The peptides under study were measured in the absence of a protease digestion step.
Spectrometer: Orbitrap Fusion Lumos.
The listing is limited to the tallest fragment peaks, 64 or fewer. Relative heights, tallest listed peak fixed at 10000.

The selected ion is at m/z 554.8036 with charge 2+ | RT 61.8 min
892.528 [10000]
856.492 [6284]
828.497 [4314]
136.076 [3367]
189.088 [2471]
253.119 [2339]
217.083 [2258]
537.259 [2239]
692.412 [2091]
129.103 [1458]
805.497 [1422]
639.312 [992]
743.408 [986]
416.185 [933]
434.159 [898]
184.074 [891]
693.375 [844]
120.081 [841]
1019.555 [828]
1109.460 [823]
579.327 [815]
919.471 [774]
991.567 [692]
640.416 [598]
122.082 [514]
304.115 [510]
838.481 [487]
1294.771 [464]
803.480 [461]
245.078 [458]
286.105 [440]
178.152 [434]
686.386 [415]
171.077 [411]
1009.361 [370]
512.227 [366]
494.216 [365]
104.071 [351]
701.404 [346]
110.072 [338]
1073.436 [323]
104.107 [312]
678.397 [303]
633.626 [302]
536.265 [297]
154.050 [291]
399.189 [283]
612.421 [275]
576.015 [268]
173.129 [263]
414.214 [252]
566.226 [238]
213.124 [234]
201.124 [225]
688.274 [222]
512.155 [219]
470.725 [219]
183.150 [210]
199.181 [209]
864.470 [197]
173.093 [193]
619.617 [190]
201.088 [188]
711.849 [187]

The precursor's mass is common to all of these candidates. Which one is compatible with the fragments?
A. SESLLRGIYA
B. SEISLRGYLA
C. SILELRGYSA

A, i.e. SESLLRGIYA. The number of matched b and y ions is 11 for A, 7 for B and 2 for C.

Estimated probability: 0.99
Labelled peaks: immonium Y (136.076), int(SL-CO) (173.129), a2 (189.088), int(SL) (201.124), b2 (217.083), y2 (253.119), b3-H2O (286.105), b3 (304.115), b4-H2O (399.189), y5 (579.327), b6 (686.386), y6 (692.412), b7 (743.408), y7 (805.497), a8 (828.497), b8-H2O (838.481), b8 (856.492), y8 (892.528), a9 (991.567), b9 (1019.555)